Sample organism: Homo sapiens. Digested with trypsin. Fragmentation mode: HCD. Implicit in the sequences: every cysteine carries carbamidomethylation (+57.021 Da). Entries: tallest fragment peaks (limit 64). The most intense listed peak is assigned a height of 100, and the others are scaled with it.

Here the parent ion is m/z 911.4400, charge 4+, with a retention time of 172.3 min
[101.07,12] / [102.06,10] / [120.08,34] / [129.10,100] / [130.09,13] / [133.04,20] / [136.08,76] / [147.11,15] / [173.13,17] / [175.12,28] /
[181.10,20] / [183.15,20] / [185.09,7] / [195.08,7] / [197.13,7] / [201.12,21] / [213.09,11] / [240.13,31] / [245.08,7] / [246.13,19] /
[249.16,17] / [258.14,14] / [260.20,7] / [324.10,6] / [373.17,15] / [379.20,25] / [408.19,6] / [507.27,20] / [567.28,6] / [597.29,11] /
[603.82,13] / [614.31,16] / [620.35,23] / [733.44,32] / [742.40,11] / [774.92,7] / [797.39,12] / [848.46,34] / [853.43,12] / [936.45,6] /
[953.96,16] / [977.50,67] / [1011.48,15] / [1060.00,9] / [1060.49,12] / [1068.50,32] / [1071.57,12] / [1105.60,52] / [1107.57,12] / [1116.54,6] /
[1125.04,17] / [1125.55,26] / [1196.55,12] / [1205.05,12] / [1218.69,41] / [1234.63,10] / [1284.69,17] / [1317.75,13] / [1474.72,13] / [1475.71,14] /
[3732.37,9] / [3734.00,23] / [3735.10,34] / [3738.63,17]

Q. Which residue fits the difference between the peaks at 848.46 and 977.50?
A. A gap of 129.04 fits glutamate (E), residue mass 129.04.

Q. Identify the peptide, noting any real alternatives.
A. KEDIQKETVYCLNDDDETEVLKEDIIQGFR 0.99

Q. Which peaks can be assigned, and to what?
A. imm(Y) at 136.08 | y8 at 977.50 | y9 at 1105.60 | y10 at 1218.69 | y7 at 848.46 | imm(F) at 120.08 | y6 at 733.44 | y18^2 at 1068.50 | b2-H2O at 240.13 | y1 at 175.12 | y3 at 379.20 | y5 at 620.35 | int. TV at 201.12 | imm(C(cam)) at 133.04 | y4 at 507.27 | int. TV-CO at 173.13 | y19^2 at 1125.04 | b5 at 614.31 | y16^2 at 953.96 | y17^2 at 1011.48 | b3 at 373.17 | b2 at 258.14 | y11 at 1317.75 | b9 at 1071.57 | b7-H2O at 853.43 | y20^2 at 1205.05 | y20-NH3^2 at 1196.55 | imm(Q) at 101.07 | b6 at 742.40 | b5-NH3 at 597.29 | b10 at 1234.63 | imm(E) at 102.06 | y18-NH3^2 at 1060.00 | int. ED at 245.08 | y19-NH3^2 at 1116.54 | int. YC at 324.10

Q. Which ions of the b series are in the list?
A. b2, b3, b5, b6, b9 and b10.

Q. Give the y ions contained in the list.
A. y1, y3, y4, y5, y6, y7, y8, y9, y10, y11, y16, y17, y18, y19 and y20.

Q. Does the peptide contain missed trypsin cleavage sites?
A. missed=3; after K1, K6 and K22.